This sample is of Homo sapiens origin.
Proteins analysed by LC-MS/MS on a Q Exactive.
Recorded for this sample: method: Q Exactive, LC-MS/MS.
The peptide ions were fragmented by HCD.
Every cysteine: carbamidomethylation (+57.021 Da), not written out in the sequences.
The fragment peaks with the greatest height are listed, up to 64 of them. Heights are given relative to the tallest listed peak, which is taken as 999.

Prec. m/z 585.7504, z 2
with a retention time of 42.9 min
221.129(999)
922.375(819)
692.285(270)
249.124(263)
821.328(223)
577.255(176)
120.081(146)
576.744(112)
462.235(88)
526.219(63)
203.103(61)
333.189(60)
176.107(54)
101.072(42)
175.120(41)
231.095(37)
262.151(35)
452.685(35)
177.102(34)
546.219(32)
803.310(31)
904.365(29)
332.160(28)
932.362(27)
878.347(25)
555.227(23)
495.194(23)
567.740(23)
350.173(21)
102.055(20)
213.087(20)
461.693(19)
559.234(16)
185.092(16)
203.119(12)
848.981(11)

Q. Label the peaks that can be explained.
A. {"y1 +R": 175.120, "y2 +S": 262.151, "y3 +A": 333.189, "y4 +E": 462.235, "y5 +D": 577.255, "y6 +D": 692.285, "y7 +E": 821.328, "y8 +T": 922.375, "y8++": 461.693, "b2 +TF": 249.124, "b3 +T": 350.173, "y7-H2O": 803.310, "y8-H2O": 904.365, "y8-H2O++": 452.685, "y9-H2O++": 526.219, "b3-H2O": 332.160, "a2": 221.129, "parent-H2O++": 576.744, "immonium E": 102.055, "immonium F": 120.081}

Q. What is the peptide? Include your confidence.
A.
1. TFTEDDEASR 0.99

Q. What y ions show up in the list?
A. y1, y2, y3, y4, y5, y6, y7 and y8.

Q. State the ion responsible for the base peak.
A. Ion a2 is the peak at m/z 221.129: the first 2 residues (TF), charge 1+, minus CO.